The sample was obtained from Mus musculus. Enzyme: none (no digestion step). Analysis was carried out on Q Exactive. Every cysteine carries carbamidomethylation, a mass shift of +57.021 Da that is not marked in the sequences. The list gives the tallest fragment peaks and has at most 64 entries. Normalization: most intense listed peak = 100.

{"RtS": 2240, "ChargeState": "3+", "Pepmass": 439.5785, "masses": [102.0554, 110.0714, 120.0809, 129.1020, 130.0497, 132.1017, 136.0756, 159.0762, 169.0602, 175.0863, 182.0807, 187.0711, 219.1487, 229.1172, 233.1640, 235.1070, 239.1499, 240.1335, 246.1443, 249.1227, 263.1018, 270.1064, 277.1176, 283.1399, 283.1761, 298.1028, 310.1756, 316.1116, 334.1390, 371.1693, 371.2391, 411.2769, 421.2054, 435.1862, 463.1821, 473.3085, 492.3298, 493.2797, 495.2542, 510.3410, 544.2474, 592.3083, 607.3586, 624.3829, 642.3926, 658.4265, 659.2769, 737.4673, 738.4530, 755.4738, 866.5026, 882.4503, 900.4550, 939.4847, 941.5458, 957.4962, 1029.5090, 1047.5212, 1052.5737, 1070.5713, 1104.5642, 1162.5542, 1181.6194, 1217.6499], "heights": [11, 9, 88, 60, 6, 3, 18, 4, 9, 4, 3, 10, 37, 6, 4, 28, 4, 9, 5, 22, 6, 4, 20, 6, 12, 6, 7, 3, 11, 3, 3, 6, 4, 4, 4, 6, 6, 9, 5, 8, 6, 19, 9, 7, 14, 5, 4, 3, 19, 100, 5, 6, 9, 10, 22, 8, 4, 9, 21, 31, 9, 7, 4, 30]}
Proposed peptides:
- VFEGEPGKKVNL | almost certain, 99%
Calculated monoisotopic mass: 1315.7136 Da | Explained intensity: 61% | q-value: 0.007 | Protein: Peroxiredoxin-5, mitochondrial (Prdx5, P99029) | Position in protein: 63-74 | Observed mass: 1315.714 Da
Peak identities: 755.4738 = y7, 120.0809 = imm(F), 219.1487 = a2, 1070.5713 = y10, 1217.6499 = y11, 941.5458 = y9, 249.1227 = int(FE-CO), 1052.5737 = y10-H2O, 277.1176 = int(FE), 738.4530 = y7-NH3, 283.1761 = int(PGK), 334.1390 = int(FEG), 102.0554 = imm(E), 187.0711 = int(EG), 169.0602 = int(EG-H2O), 510.3410 = int(PGKKV), 624.3829 = int(PGKKVN), 473.3085 = y4, 544.2474 = b5-H2O, 229.1172 = y2-NH3, 298.1028 = int(EGE-H2O), 658.4265 = y6, 866.5026 = y8-H2O, 246.1443 = y2, 463.1821 = int(FEGE), 159.0762 = int(EG-CO), 316.1116 = int(EGE), 132.1017 = y1